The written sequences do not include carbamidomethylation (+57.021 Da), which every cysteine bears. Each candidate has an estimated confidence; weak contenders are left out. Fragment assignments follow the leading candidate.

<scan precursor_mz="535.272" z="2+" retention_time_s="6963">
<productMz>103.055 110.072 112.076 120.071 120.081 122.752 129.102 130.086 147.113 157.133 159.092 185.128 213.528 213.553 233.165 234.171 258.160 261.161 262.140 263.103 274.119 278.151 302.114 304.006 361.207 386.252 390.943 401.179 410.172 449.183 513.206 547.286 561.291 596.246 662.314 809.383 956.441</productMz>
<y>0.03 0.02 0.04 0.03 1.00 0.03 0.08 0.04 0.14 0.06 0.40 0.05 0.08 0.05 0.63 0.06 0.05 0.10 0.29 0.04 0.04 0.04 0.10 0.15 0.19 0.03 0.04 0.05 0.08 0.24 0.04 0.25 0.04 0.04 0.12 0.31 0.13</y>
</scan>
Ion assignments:
y1 +K: 147.113
y2 +D: 262.140
y3 +V: 361.207
y4 +W: 547.286
y5 +D: 662.314
y6 +F: 809.383
y7 +F: 956.441
b2 +LF: 261.161
y1-H2O: 129.102
y1-NH3: 130.086
a2: 233.165
int FD: 263.103
int DW-CO: 274.119
int DW: 302.114
int DWV: 401.179
int FFD: 410.172
int FDW: 449.183
int FFDW: 596.246
F immonium: 120.081
W immonium: 159.092
Best candidate: LFFDWVDK
Match probability: 99%
Modified residues: none
Formula: C54H72N10O13
Calculated mass: 1068.5280 Da
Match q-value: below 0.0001
Protein: Periplasmic protein (HCBAA847_1583, A0AAI8MNE5)
Location: 85-92
Organism: Helicobacter cinaedi
Measured neutral mass: 1068.529 Da
Residues whose order the peaks leave open: none

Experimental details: The sample comes from Helicobacter cinaedi CCUG 18818 = ATCC BAA-847. Recorded for this sample: strain: ATCC BAA-847. Enzyme used for proteolysis: trypsin. MS/MS acquired on Q Exactive HF.